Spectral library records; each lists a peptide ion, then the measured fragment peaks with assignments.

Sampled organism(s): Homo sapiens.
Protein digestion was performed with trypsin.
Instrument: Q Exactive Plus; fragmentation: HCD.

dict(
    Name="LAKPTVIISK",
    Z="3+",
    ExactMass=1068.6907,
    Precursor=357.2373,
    mz=[102.055, 116.071, 120.081, 129.102, 130.086, 136.076, 147.113, 157.134, 158.092, 175.119, 181.061, 199.180, 200.139, 201.123, 209.055, 216.134, 226.082, 234.144, 244.093, 244.165, 275.125, 280.165, 289.161, 291.702, 298.175, 305.159, 322.187, 328.128, 332.710, 347.228, 379.243, 411.260, 460.313, 469.255, 475.198, 511.321, 566.273, 583.300, 610.391, 757.478],
    i=[12, 6, 100, 88, 14, 14, 28, 8, 10, 93, 12, 6, 10, 8, 11, 10, 14, 45, 7, 9, 5, 6, 5, 6, 10, 7, 62, 29, 17, 26, 11, 9, 12, 32, 9, 8, 9, 7, 11, 22],
    ann=["", "", "", "y1-H2O", "y1-NH3", "", "y1", "a2", "", "", "", "", "", "", "", "y2-H2O", "", "y2", "", "", "", "int. PTV-H2O", "", "", "int. PTV", "", "", "", "", "y3", "y7^2+", "int. PTVI", "y4", "", "", "b5", "", "", "b6", "y7"]
)
Assignment confidence: near certain

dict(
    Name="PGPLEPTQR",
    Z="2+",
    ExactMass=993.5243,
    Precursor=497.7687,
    mz=[110.072, 120.081, 127.087, 129.103, 130.086, 136.076, 143.081, 143.118, 147.113, 155.081, 157.133, 158.092, 171.076, 175.119, 183.149, 201.123, 211.144, 249.159, 256.129, 272.171, 284.123, 301.129, 337.223, 340.189, 359.191, 383.194, 420.732, 474.788, 501.277, 610.403, 611.408, 630.319, 709.473, 710.471, 719.365, 743.401, 815.395, 839.516, 840.453, 897.477],
    i=[31, 26, 100, 20, 8, 16, 9, 8, 12, 37, 11, 8, 13, 37, 32, 13, 18, 12, 23, 8, 27, 10, 14, 14, 8, 15, 49, 13, 93, 9, 14, 51, 11, 32, 12, 28, 9, 27, 21, 50],
    ann=["", "", "a2", "", "", "", "", "", "", "b2", "", "y1-NH3", "", "y1", "int. PL-CO", "", "int. PL", "", "", "", "", "", "", "", "", "", "y7^2+", "", "y4", "", "", "y5", "", "", "", "y6", "", "", "y7", "y8"]
)
Assignment confidence: near certain